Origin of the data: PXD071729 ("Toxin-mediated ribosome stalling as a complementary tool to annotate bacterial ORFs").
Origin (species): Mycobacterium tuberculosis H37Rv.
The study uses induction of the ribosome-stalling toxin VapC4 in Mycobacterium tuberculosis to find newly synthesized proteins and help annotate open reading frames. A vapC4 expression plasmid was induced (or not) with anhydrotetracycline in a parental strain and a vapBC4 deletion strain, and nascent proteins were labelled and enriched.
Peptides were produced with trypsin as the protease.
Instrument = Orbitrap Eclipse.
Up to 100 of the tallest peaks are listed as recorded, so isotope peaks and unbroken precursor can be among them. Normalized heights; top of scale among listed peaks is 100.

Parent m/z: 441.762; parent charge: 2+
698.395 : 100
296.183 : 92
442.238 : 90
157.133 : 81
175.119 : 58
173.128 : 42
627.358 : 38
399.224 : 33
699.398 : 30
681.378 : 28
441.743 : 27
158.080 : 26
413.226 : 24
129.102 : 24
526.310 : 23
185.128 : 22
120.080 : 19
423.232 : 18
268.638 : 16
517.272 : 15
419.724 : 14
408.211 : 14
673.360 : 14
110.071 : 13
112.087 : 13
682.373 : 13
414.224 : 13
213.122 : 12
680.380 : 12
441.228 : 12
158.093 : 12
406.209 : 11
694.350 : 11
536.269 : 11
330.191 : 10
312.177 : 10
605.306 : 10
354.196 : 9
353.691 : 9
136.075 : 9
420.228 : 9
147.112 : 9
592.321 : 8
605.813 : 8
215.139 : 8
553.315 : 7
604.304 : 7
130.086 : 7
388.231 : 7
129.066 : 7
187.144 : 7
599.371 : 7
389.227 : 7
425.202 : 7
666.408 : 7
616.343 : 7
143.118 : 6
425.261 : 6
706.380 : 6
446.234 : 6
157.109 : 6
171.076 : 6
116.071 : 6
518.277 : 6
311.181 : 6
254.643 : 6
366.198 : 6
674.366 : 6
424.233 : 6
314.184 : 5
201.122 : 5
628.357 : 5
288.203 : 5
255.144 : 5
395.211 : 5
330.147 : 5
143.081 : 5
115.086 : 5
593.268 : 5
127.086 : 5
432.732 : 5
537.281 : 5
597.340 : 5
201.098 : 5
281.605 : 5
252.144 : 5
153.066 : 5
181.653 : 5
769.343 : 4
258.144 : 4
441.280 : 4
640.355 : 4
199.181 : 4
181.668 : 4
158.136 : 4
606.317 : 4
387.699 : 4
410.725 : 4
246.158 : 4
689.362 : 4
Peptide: AIATLTHR - secure
Modifications: none | Elemental formula: C38H67N13O11 | Calculated monoisotopic mass: 881.5083 Da | Matched intensity: 34% | Backbone bonds with an ion: 6 of 7 | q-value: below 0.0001 | Protein match: Phosphoribosyl isomerase A (priA, P9WMM5)
Interpreted peaks:
- y1, 175.119
- y2, 312.177
- y3, 413.226
- y4, 526.310
- y5, 627.358
- y5(2+), 314.184
- y6, 698.395
- b2, 185.128
- y1-H2O, 157.109
- y1-NH3, 158.093
- y3-H2O, 395.211
- y6-H2O, 680.380
- a2, 157.133
- H immonium, 110.071
- R-NH3 immonium, 112.087
- a2 13C, 158.136
- y5 13C, 628.357
- y6 13C, 699.398
Likely also present: NRHQLGVAVGDR, charge 3, m/z 441.24; its peaks: b3 408.211, y4 446.234, y5 517.272, b4 536.269, y6 616.343, y7 673.360